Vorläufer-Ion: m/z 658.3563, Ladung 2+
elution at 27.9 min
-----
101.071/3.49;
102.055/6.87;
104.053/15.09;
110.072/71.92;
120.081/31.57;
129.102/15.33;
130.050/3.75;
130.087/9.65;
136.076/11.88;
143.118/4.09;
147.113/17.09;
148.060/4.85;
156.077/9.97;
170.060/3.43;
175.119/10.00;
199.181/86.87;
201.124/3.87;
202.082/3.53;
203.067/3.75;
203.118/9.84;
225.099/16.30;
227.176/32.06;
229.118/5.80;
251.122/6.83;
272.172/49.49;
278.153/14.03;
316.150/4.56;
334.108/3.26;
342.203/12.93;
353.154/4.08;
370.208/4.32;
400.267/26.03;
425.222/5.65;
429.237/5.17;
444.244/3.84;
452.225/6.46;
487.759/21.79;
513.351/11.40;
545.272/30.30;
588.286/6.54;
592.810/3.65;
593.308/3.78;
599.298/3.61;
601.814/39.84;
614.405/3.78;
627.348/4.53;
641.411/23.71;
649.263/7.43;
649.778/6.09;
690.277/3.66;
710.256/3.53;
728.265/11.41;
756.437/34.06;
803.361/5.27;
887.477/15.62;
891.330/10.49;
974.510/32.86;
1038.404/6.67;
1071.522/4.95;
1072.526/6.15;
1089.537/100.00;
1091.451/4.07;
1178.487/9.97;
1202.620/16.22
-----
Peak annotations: 175.119 is y1 +R, 272.172 is y2 +P, 400.267 is y3 +K, 513.351 is y4 +I, 641.411 is y5 +Q, 756.437 is y6 +D, 887.477 is y7 +M, 444.244 is y7 2+, 974.510 is y8 +S, 487.759 is y8 2+, 1089.537 is y9 +D, 545.272 is y9 2+, 1202.620 is y10 +L, 601.814 is y10 2+, 227.176 is b2 +IL, 342.203 is b3 +D, 429.237 is b4 +S, 803.361 is b7 +MDQ, 370.208 is y6-NH3 2+, 1071.522 is y9-H2O, 592.810 is y10-H2O 2+, 199.181 is a2, 201.124 is internal LD-CO, 203.067 is internal DS, 229.118 is internal LD, 316.150 is internal LDS, 334.108 is internal DSM, 101.071 is immonium Q, 104.053 is immonium M, 593.308 is y10-H2O 2+ isotope, 1072.526 is y9-H2O isotope
Candidate sequences:
1. ILDSMDQIKPR	near certain
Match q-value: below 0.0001
Organism: Photorhabdus laumondii
Neutral mass: 1314.698 Da

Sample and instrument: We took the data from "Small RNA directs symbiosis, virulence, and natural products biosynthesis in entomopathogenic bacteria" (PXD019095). Sample from Photorhabdus laumondii. Digest: trypsin. The spectra were recorded on Q Exactive.